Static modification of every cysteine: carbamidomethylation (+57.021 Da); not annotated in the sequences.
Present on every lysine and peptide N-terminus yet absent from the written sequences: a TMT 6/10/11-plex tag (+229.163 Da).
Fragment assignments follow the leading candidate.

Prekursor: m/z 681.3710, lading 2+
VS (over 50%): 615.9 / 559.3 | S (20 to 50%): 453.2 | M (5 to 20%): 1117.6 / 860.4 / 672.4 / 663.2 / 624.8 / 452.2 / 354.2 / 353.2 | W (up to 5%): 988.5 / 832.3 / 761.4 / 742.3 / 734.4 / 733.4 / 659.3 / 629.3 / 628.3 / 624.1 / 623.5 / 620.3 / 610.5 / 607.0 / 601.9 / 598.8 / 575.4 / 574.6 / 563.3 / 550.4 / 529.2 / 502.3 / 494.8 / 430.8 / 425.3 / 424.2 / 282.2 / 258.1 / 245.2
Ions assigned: 245.2 -> y2, 502.3 -> y4, 559.3 -> b3, 672.4 -> parent-H2O++, 733.4 -> a5, 761.4 -> b5, 860.4 -> b6, 988.5 -> b7, 1117.6 -> b8
Proposed peptide: TDLSDVQELL - 0.99
Elemental formula: C56[13C]4H101N12[15N]O22 | Theoretical neutral mass: 1360.7289 Da | Precursor mass error: -1.0 ppm | Matched intensity: 36% | Bonds covered: 5 of 9 | Measured neutral mass: 1360.727 Da | Cleavage: one end was not made by the enzyme

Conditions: Source species: Rattus norvegicus. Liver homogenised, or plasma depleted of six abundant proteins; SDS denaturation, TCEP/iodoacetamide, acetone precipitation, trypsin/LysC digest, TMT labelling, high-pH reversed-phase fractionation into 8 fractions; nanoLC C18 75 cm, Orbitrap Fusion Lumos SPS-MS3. The sample: strain: Han Wistar (RjHan:WI); time: 12 weeks on diet; diet: CDAA and CSAA animals mixed in one TMT plex. The protein sample was treated with trypsin for digestion. MS/MS on Orbitrap Fusion Lumos, fragmentation by CID. Fragments were measured at unit resolution, so match them within 0.5 m/z.